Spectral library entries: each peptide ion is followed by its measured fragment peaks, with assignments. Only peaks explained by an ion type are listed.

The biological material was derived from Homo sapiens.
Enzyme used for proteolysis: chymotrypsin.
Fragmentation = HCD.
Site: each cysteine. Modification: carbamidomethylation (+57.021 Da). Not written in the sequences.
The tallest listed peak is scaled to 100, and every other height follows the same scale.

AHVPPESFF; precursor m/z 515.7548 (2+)
110.071 3 Imm-H
120.081 100 Imm-F
166.086 42 y(1)
195.113 5 internal PP
197.128 2 internal VP
207.113 11 internal SF-28
209.103 12 b(2)
235.108 5 internal SF
251.642 2 b(5)^2
308.172 20 b(3)
313.155 10 y(2)
316.164 2 b(6)^2
324.156 13 internal PPE
350.674 3 b(7)-18^2
405.225 3 b(4)
411.188 19 internal PPES
558.256 5 internal PPESF
631.319 8 b(6)
690.358 5 a(7)
700.341 21 b(7)-18
718.352 17 b(7)
723.334 2 y(6)
837.426 4 a(8)
847.410 3 b(8)-18
865.420 6 b(8)
Conf.: very strong

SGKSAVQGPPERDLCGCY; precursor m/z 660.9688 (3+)
182.081 100 y(1)
190.064 10 internal CG-28
218.059 42 internal CG
273.156 11 b(3)
324.101 12 y(2)-18
329.680 8 b(7)^2
342.112 37 y(2)
360.188 12 b(4)
378.090 12 internal CGC
413.214 8 b(5)-18
431.225 21 b(5)
502.298 11 a(6)
530.293 47 b(6)
633.766 12 y(10)^2
634.267 13 y(10)^2 13C
655.328 21 b(13)^2
658.352 20 b(7)
697.363 11 b(8)-18
711.871 24 b(14)^2
715.373 46 b(8)
791.886 26 b(15)^2
820.396 31 b(16)^2
900.411 21 b(17)^2
1169.470 54 y(9)
1266.522 11 y(10)
1323.542 11 y(11)
Conf.: very strong

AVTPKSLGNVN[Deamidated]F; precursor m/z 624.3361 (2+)
120.081 74 Imm-F
143.118 93 a(2)
166.086 94 y(1)
171.113 96 b(2)
173.128 14 internal VT-28
201.123 21 internal VT
215.103 15 internal VN[Deamidated]
226.155 25 internal PK
263.103 39 y(2)-18
272.161 32 b(3)
281.113 100 y(2)
327.203 8 internal TPK
483.293 10 internal PKSLG
488.759 9 y(9)^2
580.308 10 y(11)-17^2
584.339 17 b(6)
597.335 49 internal PKSLGN
754.444 9 b(8)
850.478 14 b(9)-18
868.487 57 b(9)
879.455 8 y(8)
959.486 9 y(9)-17
967.556 17 b(10)
976.508 60 y(9)
1077.554 25 y(10)
1082.581 26 b(11)
Conf.: very strong

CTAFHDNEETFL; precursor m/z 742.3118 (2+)
132.102 19 y(1)
133.043 17 a(1)
221.128 45 internal TF-28
234.091 20 a(2)
249.123 25 internal TF
262.086 27 b(2)
279.170 92 y(2)
315.112 11 b(3)-18
333.123 11 b(3)
488.186 25 b(8)^2
552.707 17 b(9)^2
589.257 10 a(5)
594.225 21 b(10)-18^2
603.232 10 b(10)^2
603.732 13 b(10)^2 13C
617.250 24 b(5)
732.277 22 b(6)
829.299 10 b(7)-17
846.320 25 b(7)
947.368 9 a(8)
957.352 9 b(8)-18
958.337 16 b(8)-17
975.362 54 b(8)
1076.409 11 a(9)
1087.386 12 b(9)-17
1104.405 61 b(9)
1187.442 100 b(10)-18
1205.453 52 b(10)
Conf.: very strong

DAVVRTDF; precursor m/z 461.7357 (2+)
120.081 31 Imm-F
159.076 60 a(2)
166.086 14 y(1)
187.071 48 b(2)
217.082 4 internal TD
286.140 6 b(3)
472.252 13 internal VRTD
521.235 5 y(4)-17
538.262 27 y(4)
541.309 3 b(5)
637.330 100 y(5)
642.360 3 b(6)
736.399 68 y(6)
757.383 5 b(7)
Conf.: very strong